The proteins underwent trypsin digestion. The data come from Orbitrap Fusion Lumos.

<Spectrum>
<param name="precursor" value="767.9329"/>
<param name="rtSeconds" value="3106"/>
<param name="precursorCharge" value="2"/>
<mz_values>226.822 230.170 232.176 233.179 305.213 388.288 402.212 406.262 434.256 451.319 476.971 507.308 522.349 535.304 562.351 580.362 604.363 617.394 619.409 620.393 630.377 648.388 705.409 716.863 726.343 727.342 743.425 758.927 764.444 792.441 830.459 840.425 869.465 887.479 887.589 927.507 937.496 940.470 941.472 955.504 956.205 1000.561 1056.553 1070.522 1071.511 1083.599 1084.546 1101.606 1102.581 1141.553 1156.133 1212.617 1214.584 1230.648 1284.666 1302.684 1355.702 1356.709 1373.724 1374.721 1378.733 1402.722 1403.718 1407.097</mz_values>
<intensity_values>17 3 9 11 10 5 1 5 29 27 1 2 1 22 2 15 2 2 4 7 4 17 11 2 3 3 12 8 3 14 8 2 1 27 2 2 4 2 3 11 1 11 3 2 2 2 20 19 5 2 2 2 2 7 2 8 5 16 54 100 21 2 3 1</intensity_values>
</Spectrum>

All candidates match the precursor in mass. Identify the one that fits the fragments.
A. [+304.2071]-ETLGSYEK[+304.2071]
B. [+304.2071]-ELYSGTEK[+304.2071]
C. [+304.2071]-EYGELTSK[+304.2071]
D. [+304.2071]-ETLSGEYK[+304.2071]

A fits best. Number of matched b and y ions: 14 for A, 6 for B, 4 for C and 10 for D.

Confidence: 0.99
Labelled peaks: tag ion at 305.213; a1 at 406.262; b1 at 434.256; y1 at 451.319; a2 at 507.308; b2 at 535.304; y2-H2O at 562.351; y2 at 580.362; a3 at 620.393; b3-H2O at 630.377; b3 at 648.388; b4 at 705.409; y3 at 743.425; parent-H2O^2+ at 758.927; a5 at 764.444; b5 at 792.441; y4 at 830.459; y5-H2O at 869.465; y5 at 887.479; a6 at 927.507; b6-H2O at 937.496; b6 at 955.504; y6 at 1000.561; a7 at 1056.553; y7-H2O at 1083.599; b7 at 1084.546; y7 at 1101.606